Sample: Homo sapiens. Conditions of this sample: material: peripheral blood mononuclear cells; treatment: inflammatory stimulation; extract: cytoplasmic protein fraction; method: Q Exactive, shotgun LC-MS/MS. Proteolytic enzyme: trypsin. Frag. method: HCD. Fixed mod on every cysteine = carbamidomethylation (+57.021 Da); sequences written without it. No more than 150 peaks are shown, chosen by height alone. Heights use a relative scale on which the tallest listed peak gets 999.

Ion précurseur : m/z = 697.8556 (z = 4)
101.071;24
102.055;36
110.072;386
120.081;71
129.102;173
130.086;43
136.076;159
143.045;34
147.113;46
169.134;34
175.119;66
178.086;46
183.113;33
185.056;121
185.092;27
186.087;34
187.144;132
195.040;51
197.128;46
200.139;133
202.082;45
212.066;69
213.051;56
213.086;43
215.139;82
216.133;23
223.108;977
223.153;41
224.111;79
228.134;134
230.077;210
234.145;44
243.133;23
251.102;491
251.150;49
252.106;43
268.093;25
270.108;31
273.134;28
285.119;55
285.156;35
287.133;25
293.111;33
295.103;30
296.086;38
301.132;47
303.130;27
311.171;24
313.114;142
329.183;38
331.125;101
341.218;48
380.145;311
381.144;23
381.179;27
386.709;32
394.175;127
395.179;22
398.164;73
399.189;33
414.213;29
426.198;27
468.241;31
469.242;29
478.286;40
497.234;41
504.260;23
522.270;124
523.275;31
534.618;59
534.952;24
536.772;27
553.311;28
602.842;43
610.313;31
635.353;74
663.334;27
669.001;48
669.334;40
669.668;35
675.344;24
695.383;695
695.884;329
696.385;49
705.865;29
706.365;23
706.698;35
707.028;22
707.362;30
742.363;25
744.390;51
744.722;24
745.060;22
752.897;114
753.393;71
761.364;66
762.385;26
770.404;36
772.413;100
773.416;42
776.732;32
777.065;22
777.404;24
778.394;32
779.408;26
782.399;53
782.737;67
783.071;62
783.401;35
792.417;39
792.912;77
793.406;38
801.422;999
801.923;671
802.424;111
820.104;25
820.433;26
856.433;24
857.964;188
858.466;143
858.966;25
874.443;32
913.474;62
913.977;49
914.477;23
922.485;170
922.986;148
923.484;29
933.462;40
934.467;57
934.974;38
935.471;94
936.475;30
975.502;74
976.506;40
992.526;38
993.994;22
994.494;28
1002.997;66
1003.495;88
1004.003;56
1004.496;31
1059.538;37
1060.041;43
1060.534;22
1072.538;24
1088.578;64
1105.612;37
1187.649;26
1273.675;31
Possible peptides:
- DNTINLIHTFRDYLHYHIKCSK - 99%
PTMs: only the fixed ones; Chemical formula: C125H190N36O35S; Precursor mass error: +0.6 ppm; Backbone bonds with an ion: 15 of 21; Species: Homo sapiens; Residues whose order the peaks leave open: D1-N2, T9-L14
Explained peaks:
147.113,y1+ +K
234.145,y2+ +S
394.175,y3+ +C
522.270,y4+ +K
635.353,y5+ +I
772.413,y6+ +H
386.709,y6++
935.471,y7+ +Y
468.241,y7++
1072.538,y8+ +H
536.772,y8++
934.467,y14++
1002.997,y15++ +H
669.001,y15+++
1059.538,y16++ +I
706.698,y16+++
744.390,y17+++ +L
782.399,y18+++ +N
820.104,y19+++ +I
230.077,b2+ +DN
331.125,b3+ +T
129.102,y1-H2O+
130.086,y1-NH3+
216.133,y2-H2O+
504.260,y4-H2O+
993.994,y15-H2O++
212.066,b2-H2O+
213.051,b2-NH3+
313.114,b3-H2O+
426.198,b4-H2O+
202.082,a2+
303.130,a3+
311.171,internal NTI-H2O
329.183,internal NTI
341.218,internal INL
414.213,internal YLH
110.072,immonium H
120.081,immonium F
136.076,immonium Y
395.179,y3+ M+1
523.275,y4+ M+1
669.334,y15+++ M+1
669.668,y15+++ M+2
707.028,y16+++ M+1
707.362,y16+++ M+2
744.722,y17+++ M+1
745.060,y17+++ M+2
773.416,y6+ M+1
782.737,y18+++ M+1
783.071,y18+++ M+2
783.401,y18+++ M+3
820.433,y19+++ M+1
934.974,y14++ M+1
936.475,y7+ M+1
994.494,y15-H2O++ M+1
1003.495,y15++ M+1
1004.003,y15++ M+2
1004.496,y15++ M+3
1060.041,y16++ M+1
1060.534,y16++ M+2